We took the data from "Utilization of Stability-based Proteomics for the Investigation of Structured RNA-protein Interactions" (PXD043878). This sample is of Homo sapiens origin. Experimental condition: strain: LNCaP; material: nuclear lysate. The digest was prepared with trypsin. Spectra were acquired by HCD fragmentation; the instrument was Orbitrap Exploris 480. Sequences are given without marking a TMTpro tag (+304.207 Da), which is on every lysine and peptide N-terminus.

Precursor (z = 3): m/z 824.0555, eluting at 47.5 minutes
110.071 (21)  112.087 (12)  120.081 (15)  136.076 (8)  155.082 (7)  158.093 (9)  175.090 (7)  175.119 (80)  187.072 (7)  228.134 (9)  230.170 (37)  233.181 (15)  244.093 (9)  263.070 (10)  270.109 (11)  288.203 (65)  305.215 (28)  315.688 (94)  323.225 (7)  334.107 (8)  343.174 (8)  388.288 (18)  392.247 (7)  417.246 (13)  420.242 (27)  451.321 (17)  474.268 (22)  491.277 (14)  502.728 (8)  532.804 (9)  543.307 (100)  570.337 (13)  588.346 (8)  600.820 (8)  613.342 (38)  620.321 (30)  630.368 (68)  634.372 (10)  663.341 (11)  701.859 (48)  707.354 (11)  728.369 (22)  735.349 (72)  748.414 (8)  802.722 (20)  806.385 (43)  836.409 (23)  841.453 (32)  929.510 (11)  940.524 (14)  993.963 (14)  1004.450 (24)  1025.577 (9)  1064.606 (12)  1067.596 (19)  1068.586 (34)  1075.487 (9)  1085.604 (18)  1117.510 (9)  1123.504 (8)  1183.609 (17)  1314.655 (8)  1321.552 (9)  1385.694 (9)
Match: DAEDAM[+15.9949]DAMDGAVLDGRELR
Confidence in the match: 99%
Could also be: nothing close
Calculated monoisotopic mass: 2469.1436 Da; Backbone bonds with an ion: 12 of 19; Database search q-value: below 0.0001; Source protein: Serine/arginine-rich splicing factor 2 (SRSF2, Q01130); Position in protein: 67-86; Organism: Homo sapiens
Assignments:
110.071 (21)[?]  112.087 (12)[imm. R-NH3]  120.081 (15)[?]  136.076 (8)[?]  155.082 (7)[?]  158.093 (9)[y1-NH3]  175.090 (7)[?]  175.119 (80)[y1]  187.072 (7)[internal DA]  228.134 (9)[internal GAV]  230.170 (37)[?]  233.181 (15)[?]  244.093 (9)[internal DGA]  263.070 (10)[internal M[+15.9949]D]  270.109 (11)[?]  288.203 (65)[y2]  305.215 (28)[whole tag]  315.688 (94)[y5²⁺]  323.225 (7)[?]  334.107 (8)[internal DAM[+15.9949]]  343.174 (8)[internal GRE]  388.288 (18)[?]  392.247 (7)[a1]  417.246 (13)[y3]  420.242 (27)[b1]  451.321 (17)[?]  474.268 (22)[?]  491.277 (14)[b2]  502.728 (8)[?]  532.804 (9)[?]  543.307 (100)[y10²⁺]  570.337 (13)[?]  588.346 (8)[?]  600.820 (8)[y11²⁺]  613.342 (38)[y5-NH3]  620.321 (30)[b3]  630.368 (68)[y5]  634.372 (10)[?]  663.341 (11)[?]  701.859 (48)[y13²⁺]  707.354 (11)[a4]  728.369 (22)[y6-NH3]  735.349 (72)[b4]  748.414 (8)[?]  802.722 (20)[p-CH4SO³⁺]  806.385 (43)[b5]  836.409 (23)[?]  841.453 (32)[y7-NH3]  929.510 (11)[?]  940.524 (14)[y8-NH3]  993.963 (14)[?]  1004.450 (24)[b7-CH4SO]  1025.577 (9)[?]  1064.606 (12)[?]  1067.596 (19)[y10-H2O]  1068.586 (34)[y10-NH3]  1075.487 (9)[b8-CH4SO]  1085.604 (18)[y10]  1117.510 (9)[?]  1123.504 (8)[?]  1183.609 (17)[y11-NH3]  1314.655 (8)[y12-NH3]  1321.552 (9)[b10-CH4SO]  1385.694 (9)[y13-NH3]